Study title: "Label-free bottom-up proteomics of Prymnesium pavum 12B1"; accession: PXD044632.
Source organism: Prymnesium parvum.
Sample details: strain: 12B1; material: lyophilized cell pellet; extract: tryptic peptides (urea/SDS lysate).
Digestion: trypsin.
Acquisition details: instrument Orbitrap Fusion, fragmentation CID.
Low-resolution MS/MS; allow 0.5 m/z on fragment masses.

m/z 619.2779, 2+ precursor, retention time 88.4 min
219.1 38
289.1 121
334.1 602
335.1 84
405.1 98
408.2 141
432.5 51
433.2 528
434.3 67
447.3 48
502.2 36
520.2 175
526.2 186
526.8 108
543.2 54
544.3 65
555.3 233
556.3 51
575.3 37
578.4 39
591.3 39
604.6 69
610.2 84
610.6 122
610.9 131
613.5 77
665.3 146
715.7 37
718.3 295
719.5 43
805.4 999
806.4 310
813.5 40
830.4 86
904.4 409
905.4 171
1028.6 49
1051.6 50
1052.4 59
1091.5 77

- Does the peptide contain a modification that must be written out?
  Yes, it carries carbamidomethylation on C8.

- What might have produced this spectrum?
  DAFVSYFC[Carbamidomethyl]TK
Estimated confidence: 0.99

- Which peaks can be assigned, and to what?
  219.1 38 n/a
289.1 121 n/a
334.1 602 b3
335.1 84 n/a
405.1 98 a4
408.2 141 y3
432.5 51 n/a
433.2 528 b4
434.3 67 b4 13C
447.3 48 n/a
502.2 36 b5-H2O
520.2 175 b5
526.2 186 y8++
526.8 108 n/a
543.2 54 n/a
544.3 65 n/a
555.3 233 y4
556.3 51 y4 13C
575.3 37 n/a
578.4 39 n/a
591.3 39 n/a
604.6 69 n/a
610.2 84 n/a
610.6 122 precursor-H2O++
610.9 131 n/a
613.5 77 n/a
665.3 146 b6-H2O
715.7 37 n/a
718.3 295 y5
719.5 43 n/a
805.4 999 y6
806.4 310 y6 13C
813.5 40 n/a
830.4 86 b7
904.4 409 y7
905.4 171 y7 13C
1028.6 49 n/a
1051.6 50 y8
1052.4 59 n/a
1091.5 77 b9

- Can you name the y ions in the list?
  y3, y4, y5, y6, y7 and y8.

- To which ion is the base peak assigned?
  Ion y6 is the peak at m/z 805.4: the last 6 residues (SYFCTK), charge 1+.

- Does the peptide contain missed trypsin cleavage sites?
  No, none.

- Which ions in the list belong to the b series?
  b3, b4, b5, b7 and b9.